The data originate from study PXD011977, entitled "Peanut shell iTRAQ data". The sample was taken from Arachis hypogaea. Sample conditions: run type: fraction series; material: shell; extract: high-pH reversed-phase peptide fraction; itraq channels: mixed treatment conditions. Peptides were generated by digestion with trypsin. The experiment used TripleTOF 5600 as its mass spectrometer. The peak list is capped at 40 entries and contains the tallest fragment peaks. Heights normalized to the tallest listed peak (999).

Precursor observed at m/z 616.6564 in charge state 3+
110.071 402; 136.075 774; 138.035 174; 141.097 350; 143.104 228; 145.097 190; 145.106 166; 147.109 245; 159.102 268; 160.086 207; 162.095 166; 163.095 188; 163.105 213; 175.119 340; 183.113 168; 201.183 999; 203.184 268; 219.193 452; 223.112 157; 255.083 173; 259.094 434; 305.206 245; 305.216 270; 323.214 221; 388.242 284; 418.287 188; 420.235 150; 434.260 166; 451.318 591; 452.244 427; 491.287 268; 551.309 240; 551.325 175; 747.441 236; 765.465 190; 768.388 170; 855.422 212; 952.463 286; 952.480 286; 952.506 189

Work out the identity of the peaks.
m/z 175.119: y1
m/z 768.388: y6
m/z 855.422: y7
m/z 952.480: y8
m/z 452.244: b1
m/z 551.309: b2
m/z 747.441: b4-H2O
m/z 136.075: immonium Y

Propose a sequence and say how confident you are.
{"[+304.2054]-M[+15.9949]VLTMPSYTSLER": "secure, 99%"}

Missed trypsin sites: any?
None.

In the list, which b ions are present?
b1 and b2.

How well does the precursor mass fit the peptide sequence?
Using the theoretical m/z of 616.6565, one obtains an error of -0.1 ppm.

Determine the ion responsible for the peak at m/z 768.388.
The peak at m/z 768.388 is the ion y6, which here means the last 6 residues (YTSLER), charge 1+.